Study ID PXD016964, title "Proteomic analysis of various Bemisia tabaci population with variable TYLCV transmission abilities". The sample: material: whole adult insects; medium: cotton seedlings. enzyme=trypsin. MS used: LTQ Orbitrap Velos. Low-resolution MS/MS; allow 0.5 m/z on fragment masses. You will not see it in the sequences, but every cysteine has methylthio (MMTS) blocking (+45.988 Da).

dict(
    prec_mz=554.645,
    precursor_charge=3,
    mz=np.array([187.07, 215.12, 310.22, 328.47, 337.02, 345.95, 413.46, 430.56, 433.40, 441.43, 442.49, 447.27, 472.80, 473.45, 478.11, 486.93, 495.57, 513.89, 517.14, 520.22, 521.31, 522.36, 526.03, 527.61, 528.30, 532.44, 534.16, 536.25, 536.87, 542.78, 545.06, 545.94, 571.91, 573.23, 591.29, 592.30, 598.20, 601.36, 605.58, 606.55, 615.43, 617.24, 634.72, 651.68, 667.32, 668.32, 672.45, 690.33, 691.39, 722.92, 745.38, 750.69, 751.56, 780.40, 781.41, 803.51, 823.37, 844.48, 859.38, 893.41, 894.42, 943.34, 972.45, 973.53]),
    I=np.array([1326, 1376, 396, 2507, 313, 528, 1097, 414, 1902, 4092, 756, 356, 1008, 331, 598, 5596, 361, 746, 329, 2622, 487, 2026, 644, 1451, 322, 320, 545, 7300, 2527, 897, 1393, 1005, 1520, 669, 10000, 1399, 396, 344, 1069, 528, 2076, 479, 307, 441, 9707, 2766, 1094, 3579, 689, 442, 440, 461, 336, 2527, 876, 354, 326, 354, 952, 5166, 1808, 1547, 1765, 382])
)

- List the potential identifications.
  KLADLGFNLVASGGTAK
Conf.: 99%

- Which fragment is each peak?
  215.12 b4^2, 486.93 b9^2, 520.22 y6, 521.31 y6 iso1, 536.25 b10^2, 571.91 b11^2, 573.23 y7-H2O, 591.29 y7, 592.30 y7 iso1, 598.20 b6, 615.43 b12^2, 672.45 b14^2, 690.33 y8, 691.39 y8 iso1, 722.92 b15^2, 745.38 b7, 803.51 y9, 859.38 b8, 972.45 b9, 973.53 b9 iso1

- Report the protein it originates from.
  Bifunctional purine biosynthesis protein ATIC (BEMITA_LOCUS14135, A0A9P0APQ9), residues 24 to 40.